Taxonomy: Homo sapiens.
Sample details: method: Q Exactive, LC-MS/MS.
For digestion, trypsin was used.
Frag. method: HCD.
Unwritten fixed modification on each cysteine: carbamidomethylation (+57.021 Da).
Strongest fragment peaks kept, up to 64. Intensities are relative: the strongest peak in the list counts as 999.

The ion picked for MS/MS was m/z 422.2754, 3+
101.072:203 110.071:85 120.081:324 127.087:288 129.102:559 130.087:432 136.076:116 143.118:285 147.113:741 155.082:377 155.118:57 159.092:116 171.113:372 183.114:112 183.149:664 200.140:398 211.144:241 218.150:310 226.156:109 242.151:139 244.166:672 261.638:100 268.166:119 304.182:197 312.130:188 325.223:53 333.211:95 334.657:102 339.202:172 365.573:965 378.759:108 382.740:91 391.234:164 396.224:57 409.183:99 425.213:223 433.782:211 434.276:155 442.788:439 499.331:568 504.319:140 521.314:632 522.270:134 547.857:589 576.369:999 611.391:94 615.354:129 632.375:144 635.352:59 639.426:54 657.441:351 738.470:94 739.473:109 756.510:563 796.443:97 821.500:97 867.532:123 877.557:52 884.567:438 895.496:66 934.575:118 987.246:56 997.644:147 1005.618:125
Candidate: LGPLQVARVLAK
Estimated confidence: almost certain
Calculated monoisotopic mass: 1263.8027 Da; Protein: Electron transfer flavoprotein subunit beta (ETFB, P38117); Measured neutral mass: 1263.804 Da
Labelled peaks: {"y1 +K": 147.113, "y2 +A": 218.150, "y6": 657.441, "y7 +V": 756.510, "y7^2": 378.759, "y8 +Q": 884.567, "y8^2": 442.788, "y9 +L": 997.644, "y9^2": 499.331, "y10^2 +P": 547.857, "y10^3": 365.573, "y11^2 +G": 576.369, "b2 +LG": 171.113, "b3 +P": 268.166, "b9": 934.575, "y1-18": 129.102, "y1-17": 130.087, "y2-18": 200.140, "y8-17^2": 434.276, "a2": 143.118, "internal GP-28": 127.087, "internal GP": 155.082, "internal PL-28": 183.149, "internal PL": 211.144, "internal LQ": 242.151, "internal PLQ": 339.202, "internal GPLQ": 396.224, "immonium Q": 101.072}